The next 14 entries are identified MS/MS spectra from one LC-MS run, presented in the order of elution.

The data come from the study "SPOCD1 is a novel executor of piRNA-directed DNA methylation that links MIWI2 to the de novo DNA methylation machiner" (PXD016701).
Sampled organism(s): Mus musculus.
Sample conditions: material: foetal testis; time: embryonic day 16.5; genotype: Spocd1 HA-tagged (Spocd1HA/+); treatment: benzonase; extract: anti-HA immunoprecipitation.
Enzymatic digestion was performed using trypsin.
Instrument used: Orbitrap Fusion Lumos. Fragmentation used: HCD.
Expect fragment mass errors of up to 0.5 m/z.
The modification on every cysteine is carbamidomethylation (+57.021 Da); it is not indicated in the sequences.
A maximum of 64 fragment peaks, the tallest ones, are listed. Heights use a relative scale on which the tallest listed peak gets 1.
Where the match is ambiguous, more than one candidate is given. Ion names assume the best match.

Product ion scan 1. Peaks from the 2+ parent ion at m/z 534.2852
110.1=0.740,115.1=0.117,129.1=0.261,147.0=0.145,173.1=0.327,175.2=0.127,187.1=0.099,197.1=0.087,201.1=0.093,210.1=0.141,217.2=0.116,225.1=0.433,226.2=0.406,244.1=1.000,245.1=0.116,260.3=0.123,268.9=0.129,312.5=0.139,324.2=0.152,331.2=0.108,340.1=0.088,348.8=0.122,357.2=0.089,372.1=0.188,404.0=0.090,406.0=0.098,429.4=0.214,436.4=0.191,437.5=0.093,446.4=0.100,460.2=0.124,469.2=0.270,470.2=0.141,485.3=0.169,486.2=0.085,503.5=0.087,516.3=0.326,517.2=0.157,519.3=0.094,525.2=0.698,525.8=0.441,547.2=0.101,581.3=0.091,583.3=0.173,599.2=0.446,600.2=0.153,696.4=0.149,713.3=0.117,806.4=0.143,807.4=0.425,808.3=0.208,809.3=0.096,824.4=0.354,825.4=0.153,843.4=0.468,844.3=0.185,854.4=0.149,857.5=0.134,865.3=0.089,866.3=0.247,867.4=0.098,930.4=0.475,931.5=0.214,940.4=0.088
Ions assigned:
y2	244.1
precursor-H2O++	525.2
y8	930.4
y7	843.4
b5	599.2
b2	225.1
b7-NH3	807.4
b7	824.4
y4	469.2
y1-H2O	129.1
y8 13C	931.5
b7-NH3 13C	808.3
b3 or y3	372.1
y7 13C	844.3
y5	583.3
b4	485.3
b5 13C	600.2
b7 13C	825.4
y6 or b6	696.4
y1	147.0
b7-H2O	806.4
y6++ or b6++	348.8
b5-H2O	581.3
a2	197.1
Call: HSFINPQPK
Certainty: 0.99
Monoisotopic mass: 1066.5560 Da
Error: -0.1 ppm
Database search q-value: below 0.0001
Taxon: Mus musculus
Neutral mass: 1066.556 Da

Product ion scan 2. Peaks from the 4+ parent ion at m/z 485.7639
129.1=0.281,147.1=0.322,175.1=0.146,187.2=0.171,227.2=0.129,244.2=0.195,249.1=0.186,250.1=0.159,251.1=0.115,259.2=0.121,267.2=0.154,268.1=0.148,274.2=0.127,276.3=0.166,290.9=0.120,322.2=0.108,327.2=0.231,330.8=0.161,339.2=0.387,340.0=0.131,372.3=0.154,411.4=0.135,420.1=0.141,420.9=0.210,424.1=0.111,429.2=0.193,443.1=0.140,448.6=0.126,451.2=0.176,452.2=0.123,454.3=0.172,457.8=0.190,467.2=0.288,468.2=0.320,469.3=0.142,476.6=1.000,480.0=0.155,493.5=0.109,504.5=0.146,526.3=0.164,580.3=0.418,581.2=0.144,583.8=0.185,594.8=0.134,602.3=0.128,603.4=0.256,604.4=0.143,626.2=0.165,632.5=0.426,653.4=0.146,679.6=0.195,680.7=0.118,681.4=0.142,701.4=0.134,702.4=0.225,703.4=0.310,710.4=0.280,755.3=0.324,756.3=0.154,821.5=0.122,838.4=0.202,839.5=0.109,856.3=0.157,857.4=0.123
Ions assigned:
y13++	632.5
b6	580.3
b7++	339.2
y1	147.1
b10++	467.2
b2 or y1-H2O	129.1
y7	710.4
y8 or y17++	838.4
y2	244.2
y12++	583.8
b5	451.2
y3	372.3
y6	653.4
b6 13C	581.2
y14++	681.4
y4	443.1
y2-NH3	227.2
y8-NH3	821.5
Call: AGHGQEPPSAAVQGPLAKPK
Certainty: 0.99
Monoisotopic mass: 1939.0276 Da
Error: -0.5 ppm
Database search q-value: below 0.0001
Taxon: Mus musculus
Neutral mass: 1939.026 Da

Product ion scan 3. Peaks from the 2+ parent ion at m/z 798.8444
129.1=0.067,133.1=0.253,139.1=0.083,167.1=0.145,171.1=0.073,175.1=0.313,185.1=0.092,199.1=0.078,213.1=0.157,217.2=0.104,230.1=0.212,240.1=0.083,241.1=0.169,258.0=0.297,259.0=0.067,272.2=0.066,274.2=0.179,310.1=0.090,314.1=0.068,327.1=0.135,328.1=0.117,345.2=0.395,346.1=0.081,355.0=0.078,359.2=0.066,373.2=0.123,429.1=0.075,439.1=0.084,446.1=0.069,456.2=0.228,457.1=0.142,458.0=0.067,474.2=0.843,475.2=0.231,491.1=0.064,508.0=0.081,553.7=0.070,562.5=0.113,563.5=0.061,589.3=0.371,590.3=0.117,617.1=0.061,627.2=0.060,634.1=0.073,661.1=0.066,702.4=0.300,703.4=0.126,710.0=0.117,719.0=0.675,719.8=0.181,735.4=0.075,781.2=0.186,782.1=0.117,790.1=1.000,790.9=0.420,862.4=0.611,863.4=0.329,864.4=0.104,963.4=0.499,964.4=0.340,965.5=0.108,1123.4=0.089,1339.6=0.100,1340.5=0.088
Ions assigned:
precursor-H2O++	790.1
b4 or y4	474.2
y12++	719.0
y7	862.4
y8	963.4
b3	345.2
y5	589.3
y8 13C	964.4
y7 13C	863.4
y1	175.1
y6	702.4
b2	258.0
a1	133.1
b4-H2O	456.2
a2	230.1
y2	274.2
b2-NH3	241.1
b3-H2O	327.1
y6 13C	703.4
y3	373.2
y5 13C	590.3
y12-H2O++	710.0
y9++	562.5
y11	1339.6
y9 or b9	1123.4
y11 13C	1340.5
b2-H2O	240.1
b5	634.1
a4	446.1
b5-NH3	617.1
Call: CPSECTCLDTVVR
Certainty: 0.99
Monoisotopic mass: 1595.6742 Da
Error: +0.0 ppm
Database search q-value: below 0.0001
Taxon: Mus musculus
Neutral mass: 1595.674 Da

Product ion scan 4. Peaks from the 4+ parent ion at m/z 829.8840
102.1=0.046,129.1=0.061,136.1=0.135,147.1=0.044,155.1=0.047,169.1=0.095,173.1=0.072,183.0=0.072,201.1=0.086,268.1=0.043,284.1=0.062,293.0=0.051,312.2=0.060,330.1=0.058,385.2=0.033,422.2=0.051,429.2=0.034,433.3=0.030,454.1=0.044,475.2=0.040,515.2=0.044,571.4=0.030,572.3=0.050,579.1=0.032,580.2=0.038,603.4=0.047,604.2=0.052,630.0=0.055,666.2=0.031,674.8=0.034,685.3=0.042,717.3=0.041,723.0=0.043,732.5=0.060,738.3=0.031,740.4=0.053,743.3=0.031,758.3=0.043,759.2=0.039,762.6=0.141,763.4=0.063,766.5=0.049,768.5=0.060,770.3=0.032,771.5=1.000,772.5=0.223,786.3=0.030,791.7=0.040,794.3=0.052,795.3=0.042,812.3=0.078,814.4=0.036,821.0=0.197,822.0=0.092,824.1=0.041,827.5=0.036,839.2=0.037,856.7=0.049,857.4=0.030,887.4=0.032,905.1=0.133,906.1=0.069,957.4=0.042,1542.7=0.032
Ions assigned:
y14++	771.5
y15++	821.0
y14-H2O++	762.6
imm Y	136.1
y17++	905.1
b2	201.1
b2-H2O	183.0
a2	173.1
b3	330.1
b5-H2O	604.2
y16++	856.7
a1	102.1
y9++	515.2
y1	147.1
b4-H2O	475.2
y5	580.2
y7++	429.2
y6	743.3
y7	857.4
y4	433.3
Call: EAEYEESVAKEDQPAVPGETQGDNYFTGKK
Certainty: 0.99
Monoisotopic mass: 3315.5055 Da
Error: +0.4 ppm
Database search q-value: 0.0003
Taxon: Mus musculus
Neutral mass: 3315.507 Da

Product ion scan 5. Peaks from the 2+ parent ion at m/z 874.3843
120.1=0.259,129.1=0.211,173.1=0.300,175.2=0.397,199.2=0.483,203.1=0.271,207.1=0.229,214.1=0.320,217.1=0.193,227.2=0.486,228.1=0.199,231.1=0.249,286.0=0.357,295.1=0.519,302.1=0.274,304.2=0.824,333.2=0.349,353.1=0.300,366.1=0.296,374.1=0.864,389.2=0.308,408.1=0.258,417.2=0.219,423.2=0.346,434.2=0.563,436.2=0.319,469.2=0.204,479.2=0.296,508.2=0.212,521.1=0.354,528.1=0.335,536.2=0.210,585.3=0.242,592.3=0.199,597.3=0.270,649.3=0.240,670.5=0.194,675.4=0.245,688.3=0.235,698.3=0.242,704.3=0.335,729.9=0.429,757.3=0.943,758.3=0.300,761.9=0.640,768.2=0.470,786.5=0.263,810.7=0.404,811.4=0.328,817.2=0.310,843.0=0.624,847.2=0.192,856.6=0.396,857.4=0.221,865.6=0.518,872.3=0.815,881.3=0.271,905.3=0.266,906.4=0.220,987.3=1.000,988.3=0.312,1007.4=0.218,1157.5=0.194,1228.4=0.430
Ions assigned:
y13++	757.3
b3-H2O	304.2
precursor-H2O++	865.6
y6	768.2
y1	175.2
y3	423.2
y7	881.3
a2	207.1
b4-H2O	417.2
a5	508.2
b5	536.2
b2-H2O	217.1
Call: FSSITDTDICNAM[Oxidation]TR
Certainty: 0.90
Monoisotopic mass: 1746.7553 Da
Error: -0.7 ppm
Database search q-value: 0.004
Taxon: Mus musculus
Neutral mass: 1746.754 Da

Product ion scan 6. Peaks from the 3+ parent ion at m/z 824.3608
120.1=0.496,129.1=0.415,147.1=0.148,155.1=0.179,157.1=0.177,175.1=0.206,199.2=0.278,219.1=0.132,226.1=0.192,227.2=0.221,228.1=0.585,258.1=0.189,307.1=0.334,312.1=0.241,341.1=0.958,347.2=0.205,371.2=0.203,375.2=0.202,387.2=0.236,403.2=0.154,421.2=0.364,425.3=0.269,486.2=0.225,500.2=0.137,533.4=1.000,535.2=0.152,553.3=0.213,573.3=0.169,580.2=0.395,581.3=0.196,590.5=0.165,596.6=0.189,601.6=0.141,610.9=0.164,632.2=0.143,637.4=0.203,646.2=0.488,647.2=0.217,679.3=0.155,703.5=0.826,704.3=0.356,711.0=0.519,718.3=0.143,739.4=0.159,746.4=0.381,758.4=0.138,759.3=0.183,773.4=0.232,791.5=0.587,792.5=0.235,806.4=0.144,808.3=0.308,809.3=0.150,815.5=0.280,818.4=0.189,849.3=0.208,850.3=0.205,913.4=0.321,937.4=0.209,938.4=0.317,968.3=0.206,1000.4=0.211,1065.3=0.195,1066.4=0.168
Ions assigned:
y12++	703.5
imm F	120.1
b12++	646.2
y1-H2O	129.1
y4	580.2
b3	421.2
y2	307.1
b8	938.4
y6	808.3
b7-H2O	773.4
b17-H2O++	937.4
y7	968.3
b12-H2O++	637.4
y4 13C	581.3
y8	1065.3
precursor-H2O+++	818.4
b10-H2O++	573.3
b11++	610.9
y5	679.3
b3-H2O or y3-NH3	403.2
y6 13C	809.3
y1	147.1
b4-H2O	500.2
Call: KYEPGESFQPGADPCEVCICK
Certainty: 0.99
Monoisotopic mass: 2470.0603 Da
Error: +0.1 ppm
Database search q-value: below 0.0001
Taxon: Mus musculus
Neutral mass: 2470.061 Da

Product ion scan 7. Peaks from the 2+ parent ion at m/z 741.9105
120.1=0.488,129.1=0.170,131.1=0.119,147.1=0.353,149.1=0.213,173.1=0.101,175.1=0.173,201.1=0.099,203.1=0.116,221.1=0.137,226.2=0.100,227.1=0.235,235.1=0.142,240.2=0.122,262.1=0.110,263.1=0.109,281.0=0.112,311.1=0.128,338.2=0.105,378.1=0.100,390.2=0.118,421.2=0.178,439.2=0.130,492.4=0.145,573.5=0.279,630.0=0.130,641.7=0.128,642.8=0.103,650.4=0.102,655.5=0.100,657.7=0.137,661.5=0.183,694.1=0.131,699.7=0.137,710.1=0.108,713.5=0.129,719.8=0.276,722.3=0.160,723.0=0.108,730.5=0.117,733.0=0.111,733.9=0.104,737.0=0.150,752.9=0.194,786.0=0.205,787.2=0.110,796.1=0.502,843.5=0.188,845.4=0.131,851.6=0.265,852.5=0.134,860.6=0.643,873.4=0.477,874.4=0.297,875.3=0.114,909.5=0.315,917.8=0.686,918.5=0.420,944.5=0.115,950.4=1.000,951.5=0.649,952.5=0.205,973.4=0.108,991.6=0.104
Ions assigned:
y1	147.1
y10++	573.5
b4-H2O	421.2
y1-H2O	129.1
b5-H2O	492.4
y7	845.4
b4	439.2
y11++	630.0
y3	390.2
y6	730.5
precursor-H2O++	733.0
y2	262.1
y8	973.4
b3	338.2
Call: [Gln->pyro-Glu]-QIITAQDNIIKDK
Certainty: 0.90
Monoisotopic mass: 1481.8090 Da
Error: -1.7 ppm
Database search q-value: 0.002
Taxon: Mus musculus
Neutral mass: 1481.806 Da

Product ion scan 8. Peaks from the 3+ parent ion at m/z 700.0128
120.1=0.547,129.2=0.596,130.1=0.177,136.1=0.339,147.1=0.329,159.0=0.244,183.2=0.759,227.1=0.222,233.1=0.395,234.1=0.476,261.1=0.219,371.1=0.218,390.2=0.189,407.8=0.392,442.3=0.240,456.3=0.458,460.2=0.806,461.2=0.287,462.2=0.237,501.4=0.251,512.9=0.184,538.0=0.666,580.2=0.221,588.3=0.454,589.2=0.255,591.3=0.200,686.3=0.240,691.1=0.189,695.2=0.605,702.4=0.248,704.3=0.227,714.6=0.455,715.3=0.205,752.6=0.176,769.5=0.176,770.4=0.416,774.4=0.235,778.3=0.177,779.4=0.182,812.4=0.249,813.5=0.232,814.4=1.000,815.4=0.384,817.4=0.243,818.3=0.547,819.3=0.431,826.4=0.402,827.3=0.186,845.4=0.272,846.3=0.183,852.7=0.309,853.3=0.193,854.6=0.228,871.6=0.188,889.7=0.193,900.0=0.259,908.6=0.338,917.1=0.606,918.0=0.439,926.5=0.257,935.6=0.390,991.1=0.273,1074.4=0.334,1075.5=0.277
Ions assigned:
b8	814.4
y9++	538.0
b9++	456.3
b8++	407.8
b8 13C	815.4
y9	1074.4
y9 13C	1075.5
y7	817.4
b7	686.3
b16-H2O++	854.6
y6	704.3
y5	591.3
b10++	512.9
Call: GSHM[Oxidation]GTVQPIPCLLSMPTR
Certainty: 0.90
Monoisotopic mass: 2097.0169 Da
Error: -0.2 ppm
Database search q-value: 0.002
Taxon: Mus musculus
Neutral mass: 2097.017 Da

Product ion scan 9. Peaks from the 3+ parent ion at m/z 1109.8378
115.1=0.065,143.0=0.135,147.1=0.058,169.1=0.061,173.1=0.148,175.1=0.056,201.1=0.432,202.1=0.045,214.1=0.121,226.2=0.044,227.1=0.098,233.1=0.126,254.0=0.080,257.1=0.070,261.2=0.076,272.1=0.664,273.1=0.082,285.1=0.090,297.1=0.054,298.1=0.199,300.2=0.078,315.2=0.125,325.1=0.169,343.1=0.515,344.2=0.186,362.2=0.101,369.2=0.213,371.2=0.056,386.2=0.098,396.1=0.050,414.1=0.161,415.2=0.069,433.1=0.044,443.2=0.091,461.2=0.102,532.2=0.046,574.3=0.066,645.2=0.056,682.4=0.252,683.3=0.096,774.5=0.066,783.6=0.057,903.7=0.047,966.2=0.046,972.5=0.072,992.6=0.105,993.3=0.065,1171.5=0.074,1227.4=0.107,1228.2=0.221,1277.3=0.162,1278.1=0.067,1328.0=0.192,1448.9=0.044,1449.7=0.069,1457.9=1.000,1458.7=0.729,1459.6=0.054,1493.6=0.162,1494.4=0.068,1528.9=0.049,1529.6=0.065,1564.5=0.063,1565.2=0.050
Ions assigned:
y26++	1457.9
b3	272.1
b4	343.1
b2	201.1
y24++	1328.0
b4-H2O	325.1
y23++	1277.3
y27++	1493.6
b5	414.1
a2	173.1
a4	315.2
y22++	1227.4
y17++	992.6
a5	386.2
b3-H2O	254.0
y29++	1564.5
y4	645.2
y1	175.1
b5-H2O	396.1
y28++	1528.9
y26-H2O++	1448.9
Call: AEAAAPYTVLAQSAPREDGYSDASGFGYCFR
Certainty: 0.90
Monoisotopic mass: 3326.4939 Da
Error: -0.7 ppm
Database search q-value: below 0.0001
Taxon: Mus musculus
Neutral mass: 3326.492 Da

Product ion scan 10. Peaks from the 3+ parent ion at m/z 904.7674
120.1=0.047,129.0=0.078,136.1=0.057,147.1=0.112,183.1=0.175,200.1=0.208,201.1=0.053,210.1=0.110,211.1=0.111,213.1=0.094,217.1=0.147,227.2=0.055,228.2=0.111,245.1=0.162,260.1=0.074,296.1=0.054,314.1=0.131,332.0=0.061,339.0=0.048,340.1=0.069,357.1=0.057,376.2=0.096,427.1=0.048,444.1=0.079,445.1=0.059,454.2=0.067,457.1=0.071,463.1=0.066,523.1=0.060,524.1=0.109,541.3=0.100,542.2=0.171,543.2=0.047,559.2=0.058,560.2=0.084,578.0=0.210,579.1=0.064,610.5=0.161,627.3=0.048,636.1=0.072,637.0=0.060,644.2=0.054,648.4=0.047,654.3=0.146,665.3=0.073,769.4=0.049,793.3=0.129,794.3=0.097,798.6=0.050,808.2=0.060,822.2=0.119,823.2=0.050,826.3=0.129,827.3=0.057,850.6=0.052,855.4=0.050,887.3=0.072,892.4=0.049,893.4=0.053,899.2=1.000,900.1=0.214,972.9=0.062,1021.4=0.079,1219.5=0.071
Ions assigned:
a2	200.1
b5-NH3	542.2
y10++	610.5
b6-H2O	654.3
y6 or y13++	793.3
y1	147.1
b2	228.2
b2-NH3	211.1
b2-H2O	210.1
b5-H2O	541.3
y1-H2O	129.0
y2	260.1
y5	665.3
y10	1219.5
b3-NH3	340.1
b4-H2O	454.2
b5	559.2
imm Y	136.1
b3	357.1
y14++	850.6
y7	892.4
b7	769.4
b3-H2O	339.0
b5-NH3 13C	543.2
imm F	120.1
Call: QVEDSLPFPDYSDPTEVKFEELK
Certainty: 0.99
Monoisotopic mass: 2711.2854 Da
Error: -1.9 ppm
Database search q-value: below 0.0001
Taxon: Mus musculus
Neutral mass: 2711.280 Da

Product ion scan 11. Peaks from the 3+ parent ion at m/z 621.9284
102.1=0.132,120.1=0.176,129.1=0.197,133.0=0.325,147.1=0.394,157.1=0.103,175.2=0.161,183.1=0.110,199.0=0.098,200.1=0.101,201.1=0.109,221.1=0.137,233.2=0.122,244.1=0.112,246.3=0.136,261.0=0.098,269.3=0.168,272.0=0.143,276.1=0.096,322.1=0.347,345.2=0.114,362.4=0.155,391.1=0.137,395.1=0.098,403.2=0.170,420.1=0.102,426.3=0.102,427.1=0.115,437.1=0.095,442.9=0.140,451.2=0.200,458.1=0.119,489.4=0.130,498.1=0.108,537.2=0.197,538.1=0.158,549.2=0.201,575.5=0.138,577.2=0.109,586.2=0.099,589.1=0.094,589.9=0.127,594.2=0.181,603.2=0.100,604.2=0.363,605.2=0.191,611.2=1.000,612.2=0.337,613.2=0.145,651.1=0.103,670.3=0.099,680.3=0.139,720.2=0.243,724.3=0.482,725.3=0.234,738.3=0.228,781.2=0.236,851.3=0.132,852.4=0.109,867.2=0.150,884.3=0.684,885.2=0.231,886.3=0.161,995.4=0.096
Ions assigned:
y4	611.2
y6	884.3
y5	724.3
y2	322.1
y4 13C	612.2
y5 13C	725.3
y6 13C	885.2
b6	738.3
y3	451.2
y4-NH3	594.2
imm F	120.1
y1	175.2
y6++	442.9
b7	851.3
a2	233.2
b5	651.1
b7++	426.3
b2	261.0
Call: IFDCDSLECLCEFR
Certainty: 0.99
Monoisotopic mass: 1862.7637 Da
Error: -0.2 ppm
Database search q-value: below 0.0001
Taxon: Mus musculus
Neutral mass: 1862.763 Da

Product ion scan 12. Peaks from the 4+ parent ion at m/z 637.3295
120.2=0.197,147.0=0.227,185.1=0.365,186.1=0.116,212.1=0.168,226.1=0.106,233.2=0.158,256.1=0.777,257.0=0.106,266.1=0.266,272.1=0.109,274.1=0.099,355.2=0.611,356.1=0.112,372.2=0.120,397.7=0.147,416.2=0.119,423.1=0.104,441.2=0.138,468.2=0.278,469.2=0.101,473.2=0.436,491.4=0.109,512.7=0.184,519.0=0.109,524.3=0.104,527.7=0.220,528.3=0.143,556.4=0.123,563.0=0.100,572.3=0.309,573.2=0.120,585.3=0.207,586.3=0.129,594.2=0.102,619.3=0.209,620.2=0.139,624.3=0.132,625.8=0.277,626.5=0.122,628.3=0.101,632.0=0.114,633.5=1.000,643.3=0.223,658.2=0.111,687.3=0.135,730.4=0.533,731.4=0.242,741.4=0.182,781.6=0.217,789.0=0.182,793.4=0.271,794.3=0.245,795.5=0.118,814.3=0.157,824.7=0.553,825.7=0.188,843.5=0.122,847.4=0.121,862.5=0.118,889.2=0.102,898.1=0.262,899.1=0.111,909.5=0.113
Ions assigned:
y15++	633.5
b3	256.1
b4	355.2
y8	730.4
y5	473.2
b2	185.1
y6	572.3
b5	468.2
y8 13C	731.4
y7	643.3
y19++	781.6
y13++	556.4
y9	843.5
y6 13C	573.2
y4	416.2
b4 13C	356.1
y2	272.1
y22++	889.2
b5 13C	469.2
Call: [Acetyl]-AAAVLSGASAGSPAGAPGGPGGLSAVGSGPR
Certainty: 0.99
Monoisotopic mass: 2545.2885 Da
Error: +0.2 ppm
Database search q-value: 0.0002
Taxon: Mus musculus
Neutral mass: 2545.289 Da

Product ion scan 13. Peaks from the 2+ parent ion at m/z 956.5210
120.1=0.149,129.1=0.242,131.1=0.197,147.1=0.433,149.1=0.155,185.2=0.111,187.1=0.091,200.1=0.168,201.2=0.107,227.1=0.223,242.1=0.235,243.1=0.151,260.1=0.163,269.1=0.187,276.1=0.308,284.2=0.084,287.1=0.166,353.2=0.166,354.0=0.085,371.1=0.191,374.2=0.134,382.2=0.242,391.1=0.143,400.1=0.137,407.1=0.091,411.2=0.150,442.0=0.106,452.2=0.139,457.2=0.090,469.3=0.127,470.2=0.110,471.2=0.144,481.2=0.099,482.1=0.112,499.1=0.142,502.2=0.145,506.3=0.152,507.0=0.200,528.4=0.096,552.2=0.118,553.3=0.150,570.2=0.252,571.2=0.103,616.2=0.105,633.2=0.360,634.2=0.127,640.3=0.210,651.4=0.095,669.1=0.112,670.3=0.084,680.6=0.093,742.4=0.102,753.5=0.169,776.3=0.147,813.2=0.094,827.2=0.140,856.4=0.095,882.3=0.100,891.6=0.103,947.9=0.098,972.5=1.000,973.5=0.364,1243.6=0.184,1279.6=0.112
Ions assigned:
y9	972.5
y9 13C	973.5
b6	570.2
b4-H2O	382.2
b3-H2O	269.1
y12	1243.6
b2	200.1
b3	287.1
b6-NH3	553.3
y7	776.3
a5	471.2
b5	499.1
b4	400.1
b6-H2O	552.2
b6 13C	571.2
b5-H2O	481.2
b7-H2O	651.4
Call: AQSLVAVVGDPVALCSIGR
Certainty: 0.90
Monoisotopic mass: 1911.0248 Da
Error: +1.4 ppm
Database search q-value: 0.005
Taxon: Mus musculus
Neutral mass: 1911.027 Da

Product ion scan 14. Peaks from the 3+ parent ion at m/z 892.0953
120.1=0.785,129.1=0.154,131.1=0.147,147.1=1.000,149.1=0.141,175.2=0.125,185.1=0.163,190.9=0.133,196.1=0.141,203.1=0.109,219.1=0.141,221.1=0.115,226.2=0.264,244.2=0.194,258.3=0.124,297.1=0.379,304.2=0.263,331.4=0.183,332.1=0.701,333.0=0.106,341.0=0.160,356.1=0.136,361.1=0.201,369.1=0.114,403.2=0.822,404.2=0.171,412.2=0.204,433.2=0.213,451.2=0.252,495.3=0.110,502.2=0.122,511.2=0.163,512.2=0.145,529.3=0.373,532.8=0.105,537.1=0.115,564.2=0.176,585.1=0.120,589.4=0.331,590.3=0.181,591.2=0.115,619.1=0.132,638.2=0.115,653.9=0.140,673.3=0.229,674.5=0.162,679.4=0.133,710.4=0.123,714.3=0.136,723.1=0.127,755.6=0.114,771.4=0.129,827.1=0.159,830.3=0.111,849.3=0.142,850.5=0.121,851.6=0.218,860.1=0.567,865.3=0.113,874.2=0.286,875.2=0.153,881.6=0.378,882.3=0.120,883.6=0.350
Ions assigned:
y1	147.1
b4	403.2
imm F	120.1
b3	332.1
y17++	881.6
y5	529.3
y11++	589.4
y7	673.3
y2	244.2
b4 13C	404.2
b2	185.1
y1-H2O	129.1
b7	714.3
Call: [Acetyl]-AAFAVDPQAPTLGSEPM[Oxidation]M[Oxidation]LGSPTSPK
Certainty: 0.99
Monoisotopic mass: 2673.2666 Da
Error: -0.9 ppm
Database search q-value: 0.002
Taxon: Mus musculus
Neutral mass: 2673.264 Da